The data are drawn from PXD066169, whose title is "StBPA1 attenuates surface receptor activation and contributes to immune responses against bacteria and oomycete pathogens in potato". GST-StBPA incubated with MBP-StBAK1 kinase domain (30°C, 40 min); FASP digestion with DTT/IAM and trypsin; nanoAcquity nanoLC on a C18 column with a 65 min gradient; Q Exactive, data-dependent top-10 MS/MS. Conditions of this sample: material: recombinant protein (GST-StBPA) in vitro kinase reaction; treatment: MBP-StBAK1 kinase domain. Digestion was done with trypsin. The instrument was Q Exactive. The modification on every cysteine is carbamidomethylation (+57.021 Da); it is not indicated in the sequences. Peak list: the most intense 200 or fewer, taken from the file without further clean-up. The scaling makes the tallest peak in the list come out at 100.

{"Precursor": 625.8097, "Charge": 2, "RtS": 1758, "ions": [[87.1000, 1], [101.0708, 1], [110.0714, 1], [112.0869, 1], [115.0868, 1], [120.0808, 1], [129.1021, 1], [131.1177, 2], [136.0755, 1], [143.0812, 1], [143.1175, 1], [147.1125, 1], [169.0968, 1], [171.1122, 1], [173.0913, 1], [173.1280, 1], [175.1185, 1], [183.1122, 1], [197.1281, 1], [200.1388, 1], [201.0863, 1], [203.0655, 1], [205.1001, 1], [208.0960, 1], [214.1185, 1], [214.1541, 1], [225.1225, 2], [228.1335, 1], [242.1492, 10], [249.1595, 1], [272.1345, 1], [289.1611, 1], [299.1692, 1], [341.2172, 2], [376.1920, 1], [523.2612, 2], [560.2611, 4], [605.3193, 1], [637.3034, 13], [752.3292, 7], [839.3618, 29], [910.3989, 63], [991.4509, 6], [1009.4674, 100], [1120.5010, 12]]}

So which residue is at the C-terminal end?
Residue: arginine (R).

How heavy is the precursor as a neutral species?
Applying (m/z − 1.00728) × 2 yields 1249.605 Da.

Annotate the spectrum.
y1 at 175.1185, y2 at 289.1611, y3 at 376.1920, y4 at 523.2612, y5 at 637.3034, y6 at 752.3292, y7 at 839.3618, y8 at 910.3989, y9 at 1009.4674, b2 at 242.1492, b3 at 341.2172, y2-NH3 at 272.1345, y9-H2O at 991.4509, y10-NH3 at 1120.5010, y10-H2O(2+) at 560.2611, b2-NH3 at 225.1225, a2 at 214.1541, internal-VA-CO at 143.1175, internal-VA at 171.1122, internal-QV-CO at 200.1388, internal-SD at 203.0655, internal-QV at 228.1335, internal-QVA at 299.1692, imm. Q at 101.0708, imm. R-NH3 at 112.0869, imm. F at 120.0808

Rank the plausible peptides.
LQVASDNFSNR
Probability: 0.99
Next best: none